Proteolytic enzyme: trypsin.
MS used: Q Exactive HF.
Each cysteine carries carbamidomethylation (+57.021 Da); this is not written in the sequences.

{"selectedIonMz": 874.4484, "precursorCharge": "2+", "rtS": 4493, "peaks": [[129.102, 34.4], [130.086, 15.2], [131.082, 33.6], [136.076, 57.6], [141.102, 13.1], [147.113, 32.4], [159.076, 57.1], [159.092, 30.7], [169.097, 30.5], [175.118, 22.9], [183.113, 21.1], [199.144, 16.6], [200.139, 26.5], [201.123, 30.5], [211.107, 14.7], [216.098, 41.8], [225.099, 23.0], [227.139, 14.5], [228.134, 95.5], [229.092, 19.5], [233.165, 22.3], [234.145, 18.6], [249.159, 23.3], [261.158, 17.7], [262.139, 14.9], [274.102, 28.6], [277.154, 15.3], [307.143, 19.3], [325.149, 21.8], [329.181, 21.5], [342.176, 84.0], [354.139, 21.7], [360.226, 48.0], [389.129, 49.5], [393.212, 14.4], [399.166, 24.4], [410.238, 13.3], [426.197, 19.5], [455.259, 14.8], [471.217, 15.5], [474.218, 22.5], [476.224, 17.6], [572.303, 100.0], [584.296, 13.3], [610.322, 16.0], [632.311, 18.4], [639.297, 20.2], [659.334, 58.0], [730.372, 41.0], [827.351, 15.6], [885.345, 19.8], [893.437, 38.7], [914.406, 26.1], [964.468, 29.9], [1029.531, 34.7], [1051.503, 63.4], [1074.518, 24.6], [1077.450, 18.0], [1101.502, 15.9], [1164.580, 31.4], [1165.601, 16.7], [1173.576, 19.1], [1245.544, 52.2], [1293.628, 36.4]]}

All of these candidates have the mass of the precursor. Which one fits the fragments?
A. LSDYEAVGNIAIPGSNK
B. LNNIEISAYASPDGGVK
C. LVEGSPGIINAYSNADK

B, which is LNNIEISAYASPDGGVK. Ion types: b and y; matched: 3 for A, 14 for B and 3 for C.

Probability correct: 0.99
Peak assignments: y6 (572.303), b2 (228.134), b3 (342.176), y11 (1051.503), y7 (659.334), imm(Y) (136.076), internal SA (159.076), y4 (360.226), y8 (730.372), y9 (893.437), y13 (1293.628), y1-H2O (129.102), internal SA-CO (131.082), y1 (147.113), y12 (1164.580), internal IS (201.123), y10 (964.468), a2 (200.139), b3-NH3 (325.149), internal IS-H2O (183.113), internal PDGGV (426.197), internal NN (229.092), internal NNIE (471.217), y1-NH3 (130.086), b4 (455.259), b2-NH3 (211.107), b5 (584.296)